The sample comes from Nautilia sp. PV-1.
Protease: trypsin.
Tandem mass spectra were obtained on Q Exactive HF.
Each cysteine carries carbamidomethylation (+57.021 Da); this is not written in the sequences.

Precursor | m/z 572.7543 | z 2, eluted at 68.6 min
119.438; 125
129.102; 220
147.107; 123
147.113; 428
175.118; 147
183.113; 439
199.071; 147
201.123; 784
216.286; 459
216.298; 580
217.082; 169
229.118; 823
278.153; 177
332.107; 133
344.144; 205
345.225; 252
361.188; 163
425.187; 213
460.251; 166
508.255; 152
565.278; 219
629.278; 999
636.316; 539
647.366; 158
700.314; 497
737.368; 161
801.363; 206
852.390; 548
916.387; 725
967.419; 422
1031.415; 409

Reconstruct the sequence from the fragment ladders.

Precursor: m/z 572.7543; charge: 2+; neutral mass: 1143.494 Da.

For the y series, read from the C-terminus and start from water plus a proton (19.018):
y1 147.113: +128.095 = K
y2 278.153: +131.040 = M
y3 425.187: +147.034 = M(+15.99)
y5 629.278: +204.091 = a gap that could be F + G
y6 700.314: +71.036 = A
y7 801.363: +101.049 = T
y8 916.387: +115.024 = D
y9 1031.415: +115.028 = D
Subtract the last y ion from the whole peptide (MH+): 113.09 = L/I

In the b series, reading runs from the N-terminus and begins at a proton (1.007):
b2 229.118: +228.111 = a gap that could be D + L/I, or E + V, or M + P
b3 344.144: +115.026 = D

Result: LDDTA(204.091 Da)M(ox)MK, incomplete where a mass is shown. L is written for L/I.

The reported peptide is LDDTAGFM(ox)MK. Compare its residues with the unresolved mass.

Gap 204.091 -> GF (204.090)
Calculated mass 1143.494 Da; observed 1143.494 Da.

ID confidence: 0.90
Other candidates: LDDTAGFMM(ox)K, probability 0.10
Annotated peaks, taking the likeliest candidate:
- y1, 147.113
- y2, 278.153
- y3, 425.187
- y5, 629.278
- y6, 700.314
- y7, 801.363
- y8, 916.387
- y9, 1031.415
- b2, 229.118
- b3, 344.144
- y1-H2O, 129.102
- y3-CH4SO, 361.188
- y4-CH4SO, 508.255
- y5-CH4SO, 565.278
- y6-CH4SO, 636.316
- y7-CH4SO, 737.368
- y8-CH4SO, 852.390
- y9-CH4SO, 967.419
- a2, 201.123
- int(DT-H2O), 199.071
- int(DT), 217.082
- int(DDT), 332.107